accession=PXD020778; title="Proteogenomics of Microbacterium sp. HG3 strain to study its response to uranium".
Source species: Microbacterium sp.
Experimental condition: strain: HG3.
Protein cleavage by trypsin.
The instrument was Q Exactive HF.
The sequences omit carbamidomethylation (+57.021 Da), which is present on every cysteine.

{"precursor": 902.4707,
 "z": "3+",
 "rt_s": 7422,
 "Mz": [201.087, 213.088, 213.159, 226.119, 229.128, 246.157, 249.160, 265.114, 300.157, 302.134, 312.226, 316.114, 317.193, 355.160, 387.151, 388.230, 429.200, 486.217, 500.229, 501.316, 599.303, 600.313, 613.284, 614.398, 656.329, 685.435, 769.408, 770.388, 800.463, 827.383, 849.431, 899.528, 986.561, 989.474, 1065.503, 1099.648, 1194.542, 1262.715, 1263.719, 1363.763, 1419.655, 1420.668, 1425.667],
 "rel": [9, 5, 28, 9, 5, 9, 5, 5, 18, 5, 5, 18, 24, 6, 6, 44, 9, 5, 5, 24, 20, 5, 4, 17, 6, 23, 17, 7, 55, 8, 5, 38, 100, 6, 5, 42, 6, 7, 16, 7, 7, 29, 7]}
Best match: LADEAVGLGGSTAAETYLSVDALLAAAR (confidence 99%)
Monoisotopic mass: 2704.3919 Da
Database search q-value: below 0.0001
Neutral mass: 2704.390 Da
Stretches of unproven order: L1-D3, G9-E15, A27-R28
Peak assignments: 246.157 is y2 | 317.193 is y3 | 388.230 is y4 | 501.316 is y5 | 614.398 is y6 | 685.435 is y7 | 800.463 is y8 | 899.528 is y9 | 986.561 is y10 | 1099.648 is y11 | 1262.715 is y12 | 1363.763 is y13 | 300.157 is b3 | 429.200 is b4 | 500.229 is b5 | 599.303 is b6 | 656.329 is b7 | 769.408 is b8 | 229.128 is y2-NH3 | 1425.667 is b16-H2O | 201.087 is int(EA) | 302.134 is int(AET) | 316.114 is int(ADE) | 387.151 is int(ADEA)